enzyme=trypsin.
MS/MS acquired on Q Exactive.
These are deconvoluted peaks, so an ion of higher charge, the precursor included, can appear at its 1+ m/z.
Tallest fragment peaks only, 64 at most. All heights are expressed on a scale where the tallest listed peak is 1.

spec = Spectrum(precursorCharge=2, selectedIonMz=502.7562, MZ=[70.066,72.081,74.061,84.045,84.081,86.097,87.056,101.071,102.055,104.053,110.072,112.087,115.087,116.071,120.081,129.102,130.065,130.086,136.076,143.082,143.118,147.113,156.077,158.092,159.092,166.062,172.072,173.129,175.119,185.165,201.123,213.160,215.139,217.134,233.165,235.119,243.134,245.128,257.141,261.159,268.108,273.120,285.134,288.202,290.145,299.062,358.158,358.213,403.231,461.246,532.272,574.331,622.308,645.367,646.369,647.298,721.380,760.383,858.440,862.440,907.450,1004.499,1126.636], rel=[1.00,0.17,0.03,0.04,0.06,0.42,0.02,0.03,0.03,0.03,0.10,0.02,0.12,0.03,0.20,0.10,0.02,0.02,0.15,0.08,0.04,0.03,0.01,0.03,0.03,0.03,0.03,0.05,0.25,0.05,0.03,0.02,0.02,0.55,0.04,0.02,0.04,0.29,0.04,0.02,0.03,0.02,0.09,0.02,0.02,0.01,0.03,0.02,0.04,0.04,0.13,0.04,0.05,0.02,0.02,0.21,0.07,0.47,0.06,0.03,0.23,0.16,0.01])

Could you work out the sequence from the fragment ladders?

The precursor m/z of 502.7562 at charge 2+ translates to a neutral mass of 1003.498 Da.

Stepping through the y ions from the C-terminus, beginning from water plus a proton (19.018):
y1 175.119: +156.101 = R
y2 290.145: +115.026 = D
y3 403.231: +113.086 = L/I
y4 532.272: +129.041 = E
y5 647.298: +115.026 = D
y6 760.383: +113.085 = L/I
y7 907.450: +147.067 = F
MH+ exceeds the last y ion by 97.06, corresponding to P

From the N-terminus, the b series, with one proton (1.007) as its origin:
b2 245.128: +244.121 = a mass that would fit F + P, or L/I + M
b3 358.213: +113.085 = L/I

Peptide match PFLDELDR; calc. mass 1003.497 Da. The mass differences alone cannot distinguish L from I.

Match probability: 99%
Marked peaks:
immonium P	70.066
immonium E-H2O	84.045
immonium L/I	86.097
immonium E	102.055
immonium R-NH3	112.087
immonium F	120.081
y1-NH3	158.092
y1	175.119
int. EL-CO	215.139
a2	217.134
int. FL-CO	233.165
int. EL	243.134
b2	245.128
int. FL	261.159
y2-NH3	273.120
y2	290.145
int. LDE	358.158
b3	358.213
y3	403.231
y4	532.272
y5	647.298
y6	760.383
y7	907.450
precursor	1004.499